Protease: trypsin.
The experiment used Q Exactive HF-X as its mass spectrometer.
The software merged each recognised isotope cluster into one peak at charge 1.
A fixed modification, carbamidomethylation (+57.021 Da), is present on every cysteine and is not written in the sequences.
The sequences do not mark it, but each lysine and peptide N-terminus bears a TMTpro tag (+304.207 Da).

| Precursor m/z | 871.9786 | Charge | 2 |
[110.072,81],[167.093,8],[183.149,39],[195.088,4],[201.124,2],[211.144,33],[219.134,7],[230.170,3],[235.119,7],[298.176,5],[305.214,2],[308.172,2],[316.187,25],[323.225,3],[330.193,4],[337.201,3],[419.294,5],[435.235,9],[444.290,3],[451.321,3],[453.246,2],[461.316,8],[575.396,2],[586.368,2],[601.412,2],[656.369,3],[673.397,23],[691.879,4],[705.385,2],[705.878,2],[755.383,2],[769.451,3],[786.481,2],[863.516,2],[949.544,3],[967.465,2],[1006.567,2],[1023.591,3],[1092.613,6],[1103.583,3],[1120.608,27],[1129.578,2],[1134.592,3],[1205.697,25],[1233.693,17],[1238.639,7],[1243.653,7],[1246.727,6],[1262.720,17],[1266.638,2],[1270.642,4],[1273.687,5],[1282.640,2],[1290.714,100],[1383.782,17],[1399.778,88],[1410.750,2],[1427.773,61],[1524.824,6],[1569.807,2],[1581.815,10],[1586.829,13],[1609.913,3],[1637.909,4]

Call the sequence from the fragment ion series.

Precursor at m/z 871.9786 and 2+, hence neutral mass 1741.943 Da.

y ladder, starting at 19.018 for water plus a proton, read from the C-terminus:
y2 219.134: +200.116 = a gap that fits L/I + S, or T + V (order open)
y3 316.187: +97.053 = P
y4 453.246: +137.059 = H
y? 1282.640: +829.394 = a gap that this step does not resolve
How far from the last y ion to MH+? 460.31 = R with the terminal +304.21

b ladder as read from the N-terminus, with a proton (1.007) as the base:
b1 461.316: +460.309 = R with the terminal +304.21
b3 673.397: +212.081 = a gap that fits D + P (order open)
b4 786.481: +113.084 = L/I
b5 949.544: +163.063 = Y
b6 1006.567: +57.023 = G
b7 1120.608: +114.041 = N
b8 1233.693: +113.085 = L/I
b9 1290.714: +57.021 = G
b10 1427.773: +137.059 = H
b11 1524.824: +97.051 = P
b12 1637.909: +113.085 = L/I
How far from the last b ion to MH+ minus water? 87.03 = S

Result: R{212.081}LYGNLGHPLS, incomplete where a mass is shown. Leu and Ile weigh the same, so both are written L.

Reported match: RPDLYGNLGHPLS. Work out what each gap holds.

212.081 = PD (calculated 212.080)
Its calculated mass is 1741.944 Da, and the precursor gives 1741.943.

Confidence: 99%
Annotation:
110.07	Imm-H
167.09	int. GH-CO
183.15	int. PL-CO
195.09	int. GH
201.12	y2-H2O
211.14	int. PL
219.13	y2
235.12	int. HP
298.18	y3-H2O
305.21	intact tag
308.17	int. LGH
316.19	y3
435.24	y4-H2O
453.25	y4
461.32	b1
656.37	b3-NH3
673.40	b3
705.39	b10-H2O++
705.88	b10-NH3++
769.45	b4-NH3
786.48	b4
949.54	b5
1006.57	b6
1092.61	a7
1103.58	b7-NH3
1120.61	b7
1205.70	a8
1233.69	b8
1262.72	a9
1273.69	b9-NH3
1282.64	y12
1290.71	b9
1399.78	a10
1410.75	b10-NH3
1427.77	b10
1524.82	b11
1609.91	a12
1637.91	b12